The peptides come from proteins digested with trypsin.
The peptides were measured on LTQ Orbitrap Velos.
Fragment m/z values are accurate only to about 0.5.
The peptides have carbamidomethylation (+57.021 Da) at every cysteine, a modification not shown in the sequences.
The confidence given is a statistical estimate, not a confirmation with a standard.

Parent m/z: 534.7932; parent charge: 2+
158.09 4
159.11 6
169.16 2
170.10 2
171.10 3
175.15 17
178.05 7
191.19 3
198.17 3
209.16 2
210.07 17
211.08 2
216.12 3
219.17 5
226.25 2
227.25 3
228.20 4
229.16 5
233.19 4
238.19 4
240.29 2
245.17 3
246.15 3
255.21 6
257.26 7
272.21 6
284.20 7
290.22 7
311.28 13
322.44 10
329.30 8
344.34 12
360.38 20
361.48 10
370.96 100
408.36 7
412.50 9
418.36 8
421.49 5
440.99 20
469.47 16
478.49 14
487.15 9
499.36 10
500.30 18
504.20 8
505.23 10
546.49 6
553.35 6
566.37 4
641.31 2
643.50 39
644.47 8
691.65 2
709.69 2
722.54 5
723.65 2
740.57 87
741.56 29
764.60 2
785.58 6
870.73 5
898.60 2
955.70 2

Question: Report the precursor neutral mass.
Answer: Neutral mass = 2 × (m/z − 1.00728) = 1067.572 Da.

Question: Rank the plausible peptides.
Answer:
  LGGTPPADGKR | 0.99

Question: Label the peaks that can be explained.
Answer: [(175.15, "y1"), (228.20, "b3"), (311.28, "b4-H2O"), (322.44, "y6++"), (329.30, "b4"), (360.38, "y3"), (370.96, "y7++"), (408.36, "b5-H2O"), (412.50, "y8-H2O++"), (421.49, "y8++"), (440.99, "y9-H2O++"), (469.47, "y10-H2O++"), (478.49, "y10++"), (546.49, "y5"), (643.50, "y6"), (644.47, "y6 isotope"), (722.54, "y7-H2O"), (723.65, "y7-H2O isotope"), (740.57, "y7"), (741.56, "y7 isotope"), (898.60, "y9"), (955.70, "y10")]

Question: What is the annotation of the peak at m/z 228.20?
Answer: The peak at m/z 228.20 is assigned to b3, which represents the first 3 residues (LGG), charge 1+.

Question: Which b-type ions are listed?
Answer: b3 and b4.

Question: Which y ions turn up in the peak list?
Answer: y1, y3, y5, y6, y7, y8, y9 and y10.

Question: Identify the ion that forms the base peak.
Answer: The peak at m/z 370.96 belongs to y7++, i.e. the last 7 residues (PPADGKR), charge 2+.